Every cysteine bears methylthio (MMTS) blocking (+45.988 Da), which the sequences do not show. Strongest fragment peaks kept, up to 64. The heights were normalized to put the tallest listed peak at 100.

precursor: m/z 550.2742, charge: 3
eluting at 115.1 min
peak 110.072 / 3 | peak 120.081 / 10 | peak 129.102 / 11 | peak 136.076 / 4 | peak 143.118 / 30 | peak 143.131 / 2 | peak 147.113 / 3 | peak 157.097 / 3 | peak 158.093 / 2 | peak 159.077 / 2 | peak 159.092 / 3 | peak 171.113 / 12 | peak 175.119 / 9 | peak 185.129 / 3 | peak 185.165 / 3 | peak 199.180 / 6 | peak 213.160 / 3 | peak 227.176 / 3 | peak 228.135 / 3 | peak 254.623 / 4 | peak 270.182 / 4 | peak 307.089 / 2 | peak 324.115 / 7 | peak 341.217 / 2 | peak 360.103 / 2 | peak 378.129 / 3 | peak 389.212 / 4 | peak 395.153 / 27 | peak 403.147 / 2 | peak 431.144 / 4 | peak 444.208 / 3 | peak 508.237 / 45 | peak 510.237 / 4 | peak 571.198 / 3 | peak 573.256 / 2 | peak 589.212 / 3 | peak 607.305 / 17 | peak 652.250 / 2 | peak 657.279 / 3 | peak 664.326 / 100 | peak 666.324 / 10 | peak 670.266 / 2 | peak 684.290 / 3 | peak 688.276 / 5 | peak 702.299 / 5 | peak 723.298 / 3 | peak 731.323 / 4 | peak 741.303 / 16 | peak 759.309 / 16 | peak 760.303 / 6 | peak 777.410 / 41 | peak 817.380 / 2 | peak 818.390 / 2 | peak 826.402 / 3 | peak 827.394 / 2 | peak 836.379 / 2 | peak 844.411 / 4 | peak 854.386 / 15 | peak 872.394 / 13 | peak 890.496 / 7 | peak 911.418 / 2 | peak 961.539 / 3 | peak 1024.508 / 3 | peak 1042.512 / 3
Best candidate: GLGTDEDAIIGVLACR
Estimated confidence: 99%
Lower-ranked matches: nothing close
Modifications: only the fixed ones
Molecular formula: C68H117N19O24S2
Theoretical neutral mass: 1647.7960 Da
Precursor error: +2.9 ppm
Protein: Annexin A4 (Anxa4, P55260)
Residues: 29-44
Observed mass: 1647.801 Da
Stretches of unproven order: G1-L2, T4-D5
Explained peaks:
* 664.326 = y6
* 508.237 = y4
* 777.410 = y7
* 143.118 = a2
* 395.153 = y3
* 607.305 = y5
* 741.303 = b8-H2O
* 759.309 = b8
* 854.386 = b9-H2O
* 872.394 = b9
* 171.113 = b2
* 129.102 = GV-CO internal
* 175.119 = y1
* 890.496 = y8
* 324.115 = y2
* 199.180 = II-CO internal
* 688.276 = b7
* 270.182 = IGV internal
* 254.623 = y4 2+
* 431.144 = DEDA internal
* 731.323 = a8
* 389.212 = y7 2+
* 1042.512 = b11
* 961.539 = y9
* 378.129 = y3-NH3
* 444.208 = b5
* 228.135 = b3
* 157.097 = GV internal
* 185.165 = VL-CO internal
* 227.176 = II internal
* 213.160 = VL internal
* 185.129 = AI internal
* 307.089 = y2-NH3
* 670.266 = b7-H2O
* 159.077 = GT internal
* 573.256 = b6
* 341.217 = GVLA internal
* 158.093 = y1-NH3
* 403.147 = GTDE internal
* 360.103 = DED internal

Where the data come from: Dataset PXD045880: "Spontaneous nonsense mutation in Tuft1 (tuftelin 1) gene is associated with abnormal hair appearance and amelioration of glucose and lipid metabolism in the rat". The sample is from Rattus norvegicus. Proteolysis was carried out with trypsin. Spectra from Orbitrap Exploris 480, fragmentation method HCD.